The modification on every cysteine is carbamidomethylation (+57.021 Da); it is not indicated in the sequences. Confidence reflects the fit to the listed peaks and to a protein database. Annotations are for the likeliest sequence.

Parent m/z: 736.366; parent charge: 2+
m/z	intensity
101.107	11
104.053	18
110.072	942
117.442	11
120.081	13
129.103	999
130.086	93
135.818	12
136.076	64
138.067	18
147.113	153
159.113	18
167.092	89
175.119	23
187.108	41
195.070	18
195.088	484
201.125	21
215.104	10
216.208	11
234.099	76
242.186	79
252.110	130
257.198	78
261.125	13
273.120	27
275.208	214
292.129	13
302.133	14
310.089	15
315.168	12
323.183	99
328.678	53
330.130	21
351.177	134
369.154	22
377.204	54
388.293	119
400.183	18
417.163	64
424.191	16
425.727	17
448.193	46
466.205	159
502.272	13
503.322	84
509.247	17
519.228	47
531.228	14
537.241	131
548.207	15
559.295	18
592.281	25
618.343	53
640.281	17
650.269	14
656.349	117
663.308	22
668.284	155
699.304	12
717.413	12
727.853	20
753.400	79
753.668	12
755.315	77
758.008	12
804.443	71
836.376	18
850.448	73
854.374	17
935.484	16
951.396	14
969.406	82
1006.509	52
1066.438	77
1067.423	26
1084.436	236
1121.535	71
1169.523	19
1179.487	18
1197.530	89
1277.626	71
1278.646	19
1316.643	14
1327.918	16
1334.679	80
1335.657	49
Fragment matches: y1 = 147.11, y2 = 275.21, y3 = 388.29, y4 = 503.32, y5 = 618.34, y6 = 717.41, y7 = 804.44, y8 = 935.48, y9 = 1006.51, y10 = 1121.54, y12 = 1277.63, y13 = 1334.68, b2 = 195.09, b3 = 252.11, b4 = 351.18, b5 = 466.21, b6 = 537.24, b7 = 668.28, b8 = 755.32, b9 = 854.37, b10 = 969.41, b11 = 1084.44, b12 = 1197.53, b13++ = 663.31, y1-H2O = 129.10, y1-NH3 = 130.09, y2-H2O = 257.20, y13-H2O = 1316.64, b3-H2O = 234.10, b5-H2O = 448.19, b6-H2O = 519.23, b7-H2O = 650.27, b8-H2O++ = 369.15, b9-H2O = 836.38, b10-H2O = 951.40, b11-H2O = 1066.44, b12-H2O = 1179.49, a2 = 167.09, a4 = 323.18, a6 = 509.25, a12 = 1169.52, precursor-NH3++ = 727.85, internal SV-CO = 159.11, internal SV = 187.11, internal VD = 215.10, internal LK = 242.19, internal SVD = 302.13, internal VDD = 330.13, internal SVDD = 417.16, Imm-K = 101.11, Imm-M = 104.05, Imm-H = 110.07
Match: HGGVDAMSVDDLKK (99%)
Modifications: none; Molecular formula: C61H102N18O22S; Intensity explained: 86%; Backbone bonds with an ion: 13 of 13; Protein match: Large ribosomal subunit protein uL1 (crp-74, Q7RZS0); Location: 79-92; Species: Neurospora crassa; Order not fixed by the main ion series: none

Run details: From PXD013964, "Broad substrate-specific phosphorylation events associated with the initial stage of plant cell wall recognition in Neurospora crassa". Species sampled: Neurospora crassa. Conditions of this sample: strain: FGSC 2489; genotype: wild type; medium: Vogel's salts, pre-grown on 2% sucrose; treatment: D-galacturonic acid + L-rhamnose; dose: 1 mM each; time: 2 minute. For digestion, trypsin was used. Acquisition instrument: Q Exactive.